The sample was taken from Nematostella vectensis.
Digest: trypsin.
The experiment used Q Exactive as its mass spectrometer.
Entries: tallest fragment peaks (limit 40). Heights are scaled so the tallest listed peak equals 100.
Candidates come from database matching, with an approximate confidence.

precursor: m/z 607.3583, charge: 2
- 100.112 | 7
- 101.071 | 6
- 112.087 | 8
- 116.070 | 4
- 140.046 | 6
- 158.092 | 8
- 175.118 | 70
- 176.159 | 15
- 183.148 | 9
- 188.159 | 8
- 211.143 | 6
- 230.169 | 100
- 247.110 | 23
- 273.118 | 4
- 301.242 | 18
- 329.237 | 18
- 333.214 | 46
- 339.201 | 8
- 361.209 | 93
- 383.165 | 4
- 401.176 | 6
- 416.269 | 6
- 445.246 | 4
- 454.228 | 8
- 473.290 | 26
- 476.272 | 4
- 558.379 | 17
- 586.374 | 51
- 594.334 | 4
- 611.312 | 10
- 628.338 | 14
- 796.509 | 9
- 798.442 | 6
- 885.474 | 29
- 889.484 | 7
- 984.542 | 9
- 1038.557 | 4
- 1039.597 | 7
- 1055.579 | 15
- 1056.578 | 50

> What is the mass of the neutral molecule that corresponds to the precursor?
A neutral mass of 1212.702 Da follows from (m/z − 1.00728) × 2.

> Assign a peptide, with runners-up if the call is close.
(+229.16)-VSGIPIQDR, very strong

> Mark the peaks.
[(175.12, "y1"), (628.34, "y5"), (798.44, "y7"), (885.47, "y8"), (329.24, "b1"), (416.27, "b2"), (473.29, "b3"), (586.37, "b4"), (796.51, "b6"), (1039.60, "b8"), (158.09, "y1-NH3"), (273.12, "y2-NH3"), (401.18, "y3-NH3"), (611.31, "y5-NH3"), (301.24, "a1"), (558.38, "a4"), (339.20, "int(PIQ)"), (454.23, "int(PIQD)"), (101.07, "imm Q"), (112.09, "imm R-NH3"), (230.17, "tag ion")]

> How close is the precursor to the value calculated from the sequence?
With a calculated m/z of 607.3587, the error comes to -0.7 ppm.

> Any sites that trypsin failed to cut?
No missed sites.

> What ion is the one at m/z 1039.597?
For m/z 1039.597, the assignment is b8: the first 8 residues (VSGIPIQD), charge 1+.